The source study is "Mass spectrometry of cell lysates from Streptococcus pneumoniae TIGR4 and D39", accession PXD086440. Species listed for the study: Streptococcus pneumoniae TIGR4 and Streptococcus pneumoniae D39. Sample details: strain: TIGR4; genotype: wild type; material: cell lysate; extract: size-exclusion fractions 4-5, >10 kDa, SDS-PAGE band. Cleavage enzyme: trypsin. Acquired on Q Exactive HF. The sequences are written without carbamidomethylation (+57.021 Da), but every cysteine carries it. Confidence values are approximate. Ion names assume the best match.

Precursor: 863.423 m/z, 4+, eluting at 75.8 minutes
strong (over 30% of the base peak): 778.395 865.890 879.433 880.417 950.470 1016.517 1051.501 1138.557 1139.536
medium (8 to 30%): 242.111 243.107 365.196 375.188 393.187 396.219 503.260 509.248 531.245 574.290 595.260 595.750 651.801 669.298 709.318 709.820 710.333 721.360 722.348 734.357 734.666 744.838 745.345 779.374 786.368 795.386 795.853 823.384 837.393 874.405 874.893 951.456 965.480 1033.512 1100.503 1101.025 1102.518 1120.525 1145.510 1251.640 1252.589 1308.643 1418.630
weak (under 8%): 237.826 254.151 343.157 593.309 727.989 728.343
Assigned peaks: 503.260 (y(4)), 574.290 (y(5)), 721.360 (y(6)), 778.395 (y(7)), 879.433 (y(8)), 950.470 (y(9)), 1051.501 (y(10)), 1138.557 (y(11)), 1251.640 (y(12)), 1308.643 (y(13)), 393.187 (b(4)), 823.384 (b(8)), 531.245 (b(10) 2+), 709.318 (b(14) 2+), 744.838 (b(15) 2+), 795.386 (b(16) 2+), 874.405 (b(18) 2+), 1100.503 (b(23) 2+), 1033.512 (y(10)-H2O), 1120.525 (y(11)-H2O), 786.368 (b(16)-H2O 2+), 365.196 (a(4)), 243.107 (int. GQG), 669.298 (int. PEFGHT), 709.820 (b(14) 2+ isotope), 745.345 (b(15) 2+ isotope)
First choice: TPGHPEFGHTAGIDATTGPLGQGISTATGFAQAER - confident
PTMs: none
Elemental formula: C149H228N44O51
Calculated mass: 3449.6600 Da
Matched intensity: 57%
Bonds covered: 17 of 34
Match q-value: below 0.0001
Source protein: Probable transketolase (tkt, P22976)
Organism: Streptococcus pneumoniae
Measured neutral mass: 3449.663 Da